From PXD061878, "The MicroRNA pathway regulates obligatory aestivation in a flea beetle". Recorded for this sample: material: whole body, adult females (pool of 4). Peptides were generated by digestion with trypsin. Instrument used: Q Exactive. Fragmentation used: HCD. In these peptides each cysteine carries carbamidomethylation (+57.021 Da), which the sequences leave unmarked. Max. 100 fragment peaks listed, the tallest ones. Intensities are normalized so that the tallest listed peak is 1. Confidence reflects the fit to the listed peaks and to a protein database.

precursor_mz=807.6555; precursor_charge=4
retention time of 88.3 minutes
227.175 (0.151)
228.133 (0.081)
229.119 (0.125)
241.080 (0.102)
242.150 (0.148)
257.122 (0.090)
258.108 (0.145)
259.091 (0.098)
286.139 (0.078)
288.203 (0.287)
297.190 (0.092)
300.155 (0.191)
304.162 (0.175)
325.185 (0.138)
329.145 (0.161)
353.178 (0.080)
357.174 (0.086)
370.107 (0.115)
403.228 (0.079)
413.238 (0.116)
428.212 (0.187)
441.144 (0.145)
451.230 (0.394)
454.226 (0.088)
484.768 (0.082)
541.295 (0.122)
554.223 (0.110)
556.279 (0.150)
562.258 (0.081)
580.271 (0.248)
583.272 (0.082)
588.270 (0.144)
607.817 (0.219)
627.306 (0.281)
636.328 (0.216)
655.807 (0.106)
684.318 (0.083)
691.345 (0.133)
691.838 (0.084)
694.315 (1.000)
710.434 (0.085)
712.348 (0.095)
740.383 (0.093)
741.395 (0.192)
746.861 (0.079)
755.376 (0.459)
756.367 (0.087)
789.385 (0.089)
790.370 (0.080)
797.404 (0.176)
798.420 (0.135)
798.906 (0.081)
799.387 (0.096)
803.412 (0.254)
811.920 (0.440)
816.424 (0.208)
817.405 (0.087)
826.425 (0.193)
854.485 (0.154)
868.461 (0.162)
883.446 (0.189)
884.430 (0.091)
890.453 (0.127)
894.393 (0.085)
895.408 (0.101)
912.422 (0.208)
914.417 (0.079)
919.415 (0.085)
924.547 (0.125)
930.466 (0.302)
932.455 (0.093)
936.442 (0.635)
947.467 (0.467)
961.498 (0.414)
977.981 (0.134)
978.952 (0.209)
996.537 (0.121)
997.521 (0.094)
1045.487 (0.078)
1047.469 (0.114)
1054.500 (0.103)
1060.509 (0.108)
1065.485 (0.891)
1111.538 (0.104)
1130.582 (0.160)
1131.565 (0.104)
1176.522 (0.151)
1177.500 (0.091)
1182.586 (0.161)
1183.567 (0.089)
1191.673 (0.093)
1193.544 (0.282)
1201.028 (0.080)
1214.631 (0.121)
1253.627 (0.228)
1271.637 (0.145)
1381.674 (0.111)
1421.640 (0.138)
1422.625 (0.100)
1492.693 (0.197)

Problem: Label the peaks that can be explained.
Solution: [(304.16, "y2+"), (451.23, "y3+"), (580.27, "y4+"), (694.32, "y5+"), (936.44, "y7+"), (1065.49, "y8+"), (1193.54, "y9+"), (1421.64, "y11+"), (1492.69, "y12+"), (297.19, "b3+"), (357.17, "b7++"), (826.43, "b8+"), (883.45, "b9+"), (996.54, "b10+"), (556.28, "b11++"), (1182.59, "b12+"), (1253.63, "b13+"), (1381.67, "b14+"), (691.35, "b14++"), (755.38, "b15++"), (811.92, "b16++"), (868.46, "b17++"), (961.50, "b19++"), (562.26, "y4-H2O+"), (789.39, "y6-H2O+"), (790.37, "y6-NH3+"), (919.42, "y7-NH3+"), (1047.47, "y8-H2O+"), (1176.52, "y9-NH3+"), (588.27, "y9-H2O++"), (227.18, "internal LI"), (228.13, "internal LN"), (229.12, "internal ID"), (241.08, "internal EE-H2O"), (242.15, "internal QL"), (257.12, "internal QQ"), (258.11, "internal QE"), (259.09, "internal EE"), (286.14, "internal GID"), (300.16, "internal IDA"), (413.24, "internal LIAD"), (428.21, "internal ADLQ")]

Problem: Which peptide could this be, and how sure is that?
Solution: AKPACQGLGIDAAQQLIADLQEELNEFER, near certain

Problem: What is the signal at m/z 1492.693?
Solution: At m/z 1492.693 the ion is y12+, which denotes the last 12 residues (ADLQEELNEFER), charge 1+.

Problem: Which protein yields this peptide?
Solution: Talin-2 (PSYICH_LOCUS14856, A0A9P0D632), residues 1060 to 1088.